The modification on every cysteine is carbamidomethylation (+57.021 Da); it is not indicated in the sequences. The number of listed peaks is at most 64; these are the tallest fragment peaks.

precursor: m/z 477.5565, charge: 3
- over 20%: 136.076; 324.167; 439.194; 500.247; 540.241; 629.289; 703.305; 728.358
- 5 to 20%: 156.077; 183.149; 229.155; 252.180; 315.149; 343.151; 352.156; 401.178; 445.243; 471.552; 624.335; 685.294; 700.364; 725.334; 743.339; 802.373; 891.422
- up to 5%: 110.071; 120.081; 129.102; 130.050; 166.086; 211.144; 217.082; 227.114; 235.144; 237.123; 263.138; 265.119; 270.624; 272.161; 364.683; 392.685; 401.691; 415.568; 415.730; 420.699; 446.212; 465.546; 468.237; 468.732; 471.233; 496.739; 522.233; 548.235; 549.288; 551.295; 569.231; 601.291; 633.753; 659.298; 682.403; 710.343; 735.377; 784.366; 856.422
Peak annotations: b5 = 629.289, b6 = 728.358, y5 = 540.241, y6 = 703.305, imm. Y = 136.076, y3 = 324.167, b4 = 500.247, y4 = 439.194, parent-H2O^3 = 471.552, y6^2 = 352.156, y1 = 156.077, y6-H2O = 685.294, b3 = 401.178, y7 = 802.373, b7 = 891.422, a6 = 700.364, b5^2 = 315.149, y6-H2O^2 = 343.151, y7-H2O^2 = 392.685, y5^2 = 270.624, a5 = 601.291, int YT-CO = 237.123, b6-H2O = 710.343, int YT = 265.119, y7-H2O = 784.366, int TD = 217.082, b6^2 = 364.683, int VY-CO = 235.144, imm. H = 110.071, b8^2 = 496.739, int VY = 263.138, y5-H2O = 522.233, y7^2 = 401.691, b7^2 = 446.212, y2 = 227.114
Likeliest peptide: RDEVEVYTDPAH
Match probability: 0.99
Chemical formula: C61H91N17O23 | Monoisotopic mass: 1429.6474 Da | Error: +0.2 ppm | Cleavages seen: 9 of 11 | Neutral mass: 1429.648 Da

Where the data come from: Conditions of this sample: run type: standard. Precursor fragmentation: HCD. Origin: chemical peptide synthesis.